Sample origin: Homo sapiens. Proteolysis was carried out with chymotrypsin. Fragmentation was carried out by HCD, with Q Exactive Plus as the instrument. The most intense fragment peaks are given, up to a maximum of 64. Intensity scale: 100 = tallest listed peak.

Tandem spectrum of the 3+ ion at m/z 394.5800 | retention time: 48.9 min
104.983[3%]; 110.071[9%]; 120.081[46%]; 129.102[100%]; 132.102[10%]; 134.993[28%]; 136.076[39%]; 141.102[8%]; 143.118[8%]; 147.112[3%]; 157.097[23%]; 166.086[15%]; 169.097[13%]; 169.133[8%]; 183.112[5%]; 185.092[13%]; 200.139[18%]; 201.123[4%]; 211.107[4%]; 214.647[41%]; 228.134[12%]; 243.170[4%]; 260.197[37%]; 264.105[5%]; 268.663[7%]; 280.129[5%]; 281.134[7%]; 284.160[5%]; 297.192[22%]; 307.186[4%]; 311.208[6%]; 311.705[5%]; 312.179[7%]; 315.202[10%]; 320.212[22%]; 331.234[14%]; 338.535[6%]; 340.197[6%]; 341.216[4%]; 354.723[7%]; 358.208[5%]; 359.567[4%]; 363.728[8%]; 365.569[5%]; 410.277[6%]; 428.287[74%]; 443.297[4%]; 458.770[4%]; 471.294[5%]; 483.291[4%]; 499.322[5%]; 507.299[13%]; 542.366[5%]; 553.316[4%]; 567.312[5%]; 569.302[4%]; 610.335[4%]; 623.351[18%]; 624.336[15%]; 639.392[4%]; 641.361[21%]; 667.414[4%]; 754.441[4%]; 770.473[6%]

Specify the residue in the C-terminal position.
Leucine or isoleucine, written L/I.

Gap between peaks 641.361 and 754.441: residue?
A difference of 113.080 is observed; it matches leucine or isoleucine (L/I), residue mass 113.084.

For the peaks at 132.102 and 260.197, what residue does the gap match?
For a gap of 128.095, the match is lysine (K), with residue mass 128.095.

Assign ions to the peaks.
132.102 (y1 +L) | 260.197 (y2 +K) | 331.234 (y3 +A) | 428.287 (y4 +P) | 214.647 (y4^2) | 770.473 (y8) | 499.322 (y10^2 +VK) | 365.569 (y11^3 +P) | 185.092 (b2 +SP) | 284.160 (b3 +V) | 483.291 (b5 +KA) | 641.361 (b7 +GT) | 754.441 (b8 +L) | 243.170 (y2-NH3) | 410.277 (y4-H2O) | 341.216 (y7-H2O^2) | 623.351 (b7-H2O) | 624.336 (b7-NH3) | 312.179 (b7-H2O^2) | 157.097 (a2) | 297.192 (internal PAK) | 358.208 (internal KAGT)

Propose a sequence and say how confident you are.
SPVKAGTLPAKL
Reliability: confident, 99%